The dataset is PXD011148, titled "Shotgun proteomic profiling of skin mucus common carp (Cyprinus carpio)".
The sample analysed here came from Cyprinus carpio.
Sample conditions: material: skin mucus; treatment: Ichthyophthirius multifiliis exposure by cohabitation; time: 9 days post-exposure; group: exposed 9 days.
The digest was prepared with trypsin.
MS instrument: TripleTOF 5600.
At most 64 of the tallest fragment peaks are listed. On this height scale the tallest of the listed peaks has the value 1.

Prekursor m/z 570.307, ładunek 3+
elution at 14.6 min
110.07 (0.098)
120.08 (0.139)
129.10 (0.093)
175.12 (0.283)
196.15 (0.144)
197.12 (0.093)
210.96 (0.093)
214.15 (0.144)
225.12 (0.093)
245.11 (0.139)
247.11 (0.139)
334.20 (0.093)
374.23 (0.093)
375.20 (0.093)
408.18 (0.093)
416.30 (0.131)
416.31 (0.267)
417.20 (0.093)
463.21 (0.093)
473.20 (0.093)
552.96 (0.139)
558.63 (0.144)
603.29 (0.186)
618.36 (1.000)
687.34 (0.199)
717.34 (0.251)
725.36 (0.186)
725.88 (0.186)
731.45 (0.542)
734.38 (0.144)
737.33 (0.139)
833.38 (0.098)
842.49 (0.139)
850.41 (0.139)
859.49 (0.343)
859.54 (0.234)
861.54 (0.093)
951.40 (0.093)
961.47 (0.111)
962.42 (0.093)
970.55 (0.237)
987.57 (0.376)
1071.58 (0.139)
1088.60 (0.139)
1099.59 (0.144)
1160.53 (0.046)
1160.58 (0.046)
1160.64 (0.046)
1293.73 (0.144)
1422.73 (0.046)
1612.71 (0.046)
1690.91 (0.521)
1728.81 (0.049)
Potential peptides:
- QIQNHTQQLSDLKR: 99%
Modified residues: none | Molecular formula: C71H121N25O24 | Theoretical neutral mass: 1707.9016 Da | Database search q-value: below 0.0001 | Measured neutral mass: 1707.899 Da
Explained peaks: y5 = 618.36, y6 = 731.45, y8 = 987.57, y7 = 859.49, y1 = 175.12, y8-17 = 970.55, b5-18 = 603.29, y12-17^2+ = 725.88, y12^2+ = 734.38, y7-17 = 842.49, b7 = 850.41, y9-17 = 1071.58, y9 = 1088.60, y3 = 416.30, b8-17 = 961.47, imm. H = 110.07, b7-17 = 833.38, b2-17 = 225.12, b7-17^2+ = 417.20, b10-18 = 1160.58